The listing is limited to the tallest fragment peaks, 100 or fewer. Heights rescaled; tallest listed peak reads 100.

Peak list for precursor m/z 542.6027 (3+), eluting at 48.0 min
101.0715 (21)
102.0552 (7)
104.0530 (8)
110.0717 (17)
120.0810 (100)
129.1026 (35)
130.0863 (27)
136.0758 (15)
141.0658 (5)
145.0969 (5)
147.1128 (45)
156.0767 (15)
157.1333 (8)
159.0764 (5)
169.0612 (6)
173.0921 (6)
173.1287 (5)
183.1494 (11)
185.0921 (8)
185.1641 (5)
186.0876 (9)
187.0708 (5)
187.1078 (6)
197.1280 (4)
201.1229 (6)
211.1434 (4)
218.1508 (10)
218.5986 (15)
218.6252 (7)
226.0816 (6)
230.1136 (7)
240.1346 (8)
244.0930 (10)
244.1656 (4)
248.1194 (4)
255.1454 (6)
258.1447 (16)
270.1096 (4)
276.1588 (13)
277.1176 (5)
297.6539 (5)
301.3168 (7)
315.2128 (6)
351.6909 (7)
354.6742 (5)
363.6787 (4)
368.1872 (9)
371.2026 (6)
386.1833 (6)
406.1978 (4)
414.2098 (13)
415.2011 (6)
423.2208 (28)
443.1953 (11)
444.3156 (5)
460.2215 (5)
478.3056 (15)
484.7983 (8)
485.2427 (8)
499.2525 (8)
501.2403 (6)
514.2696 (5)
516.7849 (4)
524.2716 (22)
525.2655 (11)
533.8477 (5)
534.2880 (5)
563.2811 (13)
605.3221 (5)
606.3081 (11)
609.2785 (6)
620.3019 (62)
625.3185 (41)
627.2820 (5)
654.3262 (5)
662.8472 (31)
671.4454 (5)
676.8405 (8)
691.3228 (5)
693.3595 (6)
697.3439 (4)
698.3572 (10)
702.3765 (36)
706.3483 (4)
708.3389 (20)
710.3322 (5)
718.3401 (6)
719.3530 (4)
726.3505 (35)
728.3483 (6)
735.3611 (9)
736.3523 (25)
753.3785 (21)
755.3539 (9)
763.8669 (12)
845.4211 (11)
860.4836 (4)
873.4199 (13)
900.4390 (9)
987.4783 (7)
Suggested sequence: VDRNGPSFQTTFEK (prob. 0.99)
Share of listed intensity explained: 53%
Cleavages seen: 12 of 13
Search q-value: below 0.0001
Protein: Intermembrane lipid transfer protein VPS13C (Vps13c, Q8BX70)
Taxon: Mus musculus
Order not fixed by the main ion series: G5-P6
Labelled peaks:
101.0715	immonium Q
102.0552	immonium E
120.0810	immonium F
129.1026	y1-H2O
130.0863	y1-NH3
147.1128	y1
185.0921	internal PS
187.1078	a2
230.1136	internal QT
258.1447	y2-H2O
276.1588	y2
277.1176	internal FE
354.6742	b7-H2O++
363.6787	b7++
368.1872	y6-H2O++
371.2026	b3
406.1978	y3-NH3
423.2208	y3
443.1953	internal DRNG
460.2215	internal PSFQ
485.2427	b4
501.2403	b9++
524.2716	y4
625.3185	y5
697.3439	y12-H2O++
698.3572	a7
706.3483	y12++
708.3389	b7-H2O
726.3505	b7
735.3611	y6-H2O
736.3523	y6-NH3
753.3785	y6
755.3539	y13-NH3++
763.8669	y13++
845.4211	a8
873.4199	b8
900.4390	y7
987.4783	y8

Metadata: Sample organism: Mus musculus. Conditions of this sample: strain: C57BL/10J; extract: SDS lysate, MED FASP LysC and trypsin digest. Protease for the digest: trypsin. How were the spectra acquired? On Q Exactive HF, using HCD.